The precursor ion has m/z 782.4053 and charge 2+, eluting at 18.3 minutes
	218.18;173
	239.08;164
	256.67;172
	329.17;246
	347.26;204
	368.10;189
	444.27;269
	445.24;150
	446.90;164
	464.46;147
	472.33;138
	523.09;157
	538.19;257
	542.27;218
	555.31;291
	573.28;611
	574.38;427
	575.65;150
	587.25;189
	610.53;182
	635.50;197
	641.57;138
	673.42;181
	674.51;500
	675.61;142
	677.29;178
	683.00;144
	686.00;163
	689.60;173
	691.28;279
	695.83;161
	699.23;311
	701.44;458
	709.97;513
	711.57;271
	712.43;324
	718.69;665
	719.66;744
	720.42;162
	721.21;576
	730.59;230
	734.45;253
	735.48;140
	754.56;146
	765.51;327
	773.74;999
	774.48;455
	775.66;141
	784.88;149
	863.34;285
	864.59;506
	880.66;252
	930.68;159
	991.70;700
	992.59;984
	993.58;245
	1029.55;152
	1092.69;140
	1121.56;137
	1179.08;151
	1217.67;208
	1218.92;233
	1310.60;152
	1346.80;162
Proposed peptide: VRTDYVEKPEEAK [confident, 99%]
Modified residues: none
Molecular formula: C68H110N18O24
Calculated mass: 1562.7940 Da
Precursor mass error: +1.3 ppm
Bond coverage: 7 of 12
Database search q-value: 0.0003
Protein: Peptidase S41 (BK022_26465, A0A1S1NZK6)
Neutral mass: 1562.796 Da
Ion assignments:
y2: 218.18
b2-NH3: 239.08
a3 or y3-H2O: 329.17
y3: 347.26
a4: 444.27
b4: 472.33
y5-H2O: 555.31
y5: 573.28
b5: 635.50
y6: 701.44
b6: 734.45
b6 iso1: 735.48
p-H2O++: 773.74
b7: 863.34
b8: 991.70
y9: 1092.69
b10: 1217.67
b11: 1346.80

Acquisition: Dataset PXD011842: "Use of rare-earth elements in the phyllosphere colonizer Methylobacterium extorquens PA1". The analysed material came from Methylorubrum extorquens PA1. The sample: strain: PA1; material: bacterial cells. Cleaved with trypsin. The instrument was Orbitrap Fusion, and the fragmentation method was HCD. Fragment masses are of low resolution, good to about 0.5 m/z.